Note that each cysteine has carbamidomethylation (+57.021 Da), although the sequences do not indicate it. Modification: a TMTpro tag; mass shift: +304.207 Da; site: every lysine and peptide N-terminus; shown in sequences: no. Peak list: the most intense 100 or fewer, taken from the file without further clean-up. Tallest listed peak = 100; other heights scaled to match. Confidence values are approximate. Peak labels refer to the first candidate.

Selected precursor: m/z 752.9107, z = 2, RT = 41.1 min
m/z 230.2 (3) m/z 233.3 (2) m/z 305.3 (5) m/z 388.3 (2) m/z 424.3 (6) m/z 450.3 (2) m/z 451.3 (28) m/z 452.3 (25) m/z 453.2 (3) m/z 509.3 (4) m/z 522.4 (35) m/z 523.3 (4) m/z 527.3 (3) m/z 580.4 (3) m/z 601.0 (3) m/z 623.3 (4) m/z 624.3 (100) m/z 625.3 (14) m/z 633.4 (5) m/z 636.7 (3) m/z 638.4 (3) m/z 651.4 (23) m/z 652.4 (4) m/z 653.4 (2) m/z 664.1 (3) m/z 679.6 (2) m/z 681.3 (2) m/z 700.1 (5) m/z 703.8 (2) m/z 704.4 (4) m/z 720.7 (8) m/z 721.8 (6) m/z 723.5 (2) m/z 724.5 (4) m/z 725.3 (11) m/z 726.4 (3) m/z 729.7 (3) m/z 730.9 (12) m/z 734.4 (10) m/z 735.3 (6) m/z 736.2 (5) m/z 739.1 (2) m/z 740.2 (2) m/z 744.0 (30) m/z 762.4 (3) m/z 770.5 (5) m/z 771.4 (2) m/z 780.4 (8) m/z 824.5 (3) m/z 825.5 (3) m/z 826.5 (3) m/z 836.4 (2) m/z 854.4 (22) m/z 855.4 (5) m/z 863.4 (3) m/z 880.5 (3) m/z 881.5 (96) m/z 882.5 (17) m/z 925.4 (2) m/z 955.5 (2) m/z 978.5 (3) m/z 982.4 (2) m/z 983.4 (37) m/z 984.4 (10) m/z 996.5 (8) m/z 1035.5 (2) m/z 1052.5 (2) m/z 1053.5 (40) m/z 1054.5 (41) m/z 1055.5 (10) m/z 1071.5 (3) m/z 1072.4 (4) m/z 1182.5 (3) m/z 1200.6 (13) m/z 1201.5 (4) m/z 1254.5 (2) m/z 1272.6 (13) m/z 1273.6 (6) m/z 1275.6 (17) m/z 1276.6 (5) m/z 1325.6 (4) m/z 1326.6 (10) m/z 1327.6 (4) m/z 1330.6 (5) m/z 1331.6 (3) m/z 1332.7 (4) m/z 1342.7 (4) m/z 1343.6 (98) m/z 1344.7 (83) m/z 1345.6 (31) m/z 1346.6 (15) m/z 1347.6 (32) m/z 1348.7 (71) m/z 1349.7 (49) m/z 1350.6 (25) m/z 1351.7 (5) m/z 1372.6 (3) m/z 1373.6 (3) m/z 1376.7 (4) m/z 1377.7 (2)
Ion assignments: 451.3 (y1+ +K), 522.4 (y2+ +A), 651.4 (y3+ +E), 780.4 (y4+ +E), 881.5 (y5+ +T), 996.5 (y6+ +D), 1053.5 (y7+ +G), 527.3 (y7++), 452.3 (b1+ +F), 509.3 (b2+ +G), 624.3 (b3+ +D), 725.3 (b4+ +T), 854.4 (b5+ +E), 983.4 (b6+ +E), 1054.5 (b7+ +A), 633.4 (y3-H2O+), 762.4 (y4-H2O+), 863.4 (y5-H2O+), 978.5 (y6-H2O+), 1035.5 (y7-H2O+), 836.4 (b5-H2O+), 424.3 (a1+), 955.5 (a6+), 744.0 (precursor-H2O++), 453.2 (b1+ isotope), 523.3 (y2+ isotope), 625.3 (b3+ isotope), 652.4 (y3+ isotope), 726.4 (b4+ isotope), 855.4 (b5+ isotope), 882.5 (y5+ isotope), 984.4 (b6+ isotope), 1055.5 (b7+ isotope)
Putative peptide: FGDTEEAK, 99%
Chemical formula: C54[13C]14H107N11[15N]4O22 | Precursor mass error: +0.2 ppm | Bond coverage: 7 of 7 | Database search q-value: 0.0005 | Measured neutral mass: 1503.807 Da | Termini: one end was not made by the enzyme

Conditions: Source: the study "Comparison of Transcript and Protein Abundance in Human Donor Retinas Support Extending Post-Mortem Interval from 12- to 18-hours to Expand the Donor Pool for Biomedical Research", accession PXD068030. Origin (species): Homo sapiens. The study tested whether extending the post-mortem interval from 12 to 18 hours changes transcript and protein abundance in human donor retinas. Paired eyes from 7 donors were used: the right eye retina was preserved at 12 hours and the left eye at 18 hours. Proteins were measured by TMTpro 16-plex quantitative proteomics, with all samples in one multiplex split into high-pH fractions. Enzymatic digestion was performed using trypsin. How were the spectra acquired? On Orbitrap Eclipse, using CID. Expect fragment mass errors of up to 0.5 m/z.